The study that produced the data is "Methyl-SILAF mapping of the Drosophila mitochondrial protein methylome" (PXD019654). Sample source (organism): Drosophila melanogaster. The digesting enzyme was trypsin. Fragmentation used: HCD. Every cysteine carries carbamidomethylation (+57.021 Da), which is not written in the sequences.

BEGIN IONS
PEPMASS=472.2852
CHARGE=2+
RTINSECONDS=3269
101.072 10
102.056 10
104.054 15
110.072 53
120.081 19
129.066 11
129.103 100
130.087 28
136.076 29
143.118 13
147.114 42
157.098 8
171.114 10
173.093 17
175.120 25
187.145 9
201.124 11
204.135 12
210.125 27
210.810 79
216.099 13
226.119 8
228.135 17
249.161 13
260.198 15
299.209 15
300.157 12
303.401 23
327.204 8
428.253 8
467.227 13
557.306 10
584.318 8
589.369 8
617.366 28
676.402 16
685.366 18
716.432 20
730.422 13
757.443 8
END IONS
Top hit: [+27.9949]-KAVATNAIK
P(correct): 90%
Formula: C41H74N12O13
Precursor mass error: +6.4 ppm
Explained intensity: 40%
Cleavages seen: 5 of 8
Protein: Mitochondrial 2-oxoglutarate/malate carrier protein (Dmel\CG1907, Q9VAJ9)
Neutral mass: 942.556 Da
Stretches of unproven order: A4-A7
Marked peaks: 129.103 = a1, 130.087 = y1-17, 147.114 = y1, 157.098 = b1, 210.125 = b2-18, 228.135 = b2, 260.198 = y2, 299.209 = a3, 327.204 = b3, 428.253 = y4-17, 617.366 = y6, 716.432 = y7